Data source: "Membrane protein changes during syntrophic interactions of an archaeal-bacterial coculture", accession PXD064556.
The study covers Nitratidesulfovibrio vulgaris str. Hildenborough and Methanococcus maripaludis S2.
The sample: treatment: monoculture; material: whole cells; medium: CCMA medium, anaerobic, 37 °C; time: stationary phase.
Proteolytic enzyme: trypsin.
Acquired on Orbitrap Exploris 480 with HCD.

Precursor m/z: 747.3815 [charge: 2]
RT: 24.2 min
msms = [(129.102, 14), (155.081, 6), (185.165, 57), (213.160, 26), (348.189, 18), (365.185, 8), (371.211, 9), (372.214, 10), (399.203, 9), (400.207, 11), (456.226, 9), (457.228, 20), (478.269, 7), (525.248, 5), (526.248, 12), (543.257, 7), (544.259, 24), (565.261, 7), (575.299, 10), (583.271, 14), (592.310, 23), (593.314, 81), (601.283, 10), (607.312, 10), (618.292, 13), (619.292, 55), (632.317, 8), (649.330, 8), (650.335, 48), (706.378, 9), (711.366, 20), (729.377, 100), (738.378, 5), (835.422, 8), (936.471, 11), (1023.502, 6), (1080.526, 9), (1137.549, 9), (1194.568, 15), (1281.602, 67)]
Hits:
1. IVSGGGSTEVELSMK - 99%
Precursor mass error: +2.8 ppm | Share of listed intensity explained: 33% | Cleavages seen: 11 of 14 | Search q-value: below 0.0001 | Precursor neutral mass: 1492.748 Da | Residues whose order the peaks leave open: I1-V2, S13-K15
Interpreted peaks:
  129.102 y1-18
  185.165 a2
  213.160 b2
  365.185 y3
  478.269 y4
  607.312 y5
  706.378 y6
  738.378 prec-18(2+)
  835.422 y7
  936.471 y8
  1023.502 y9
  1080.526 y10
  1137.549 y11
  1194.568 y12
  1281.602 y13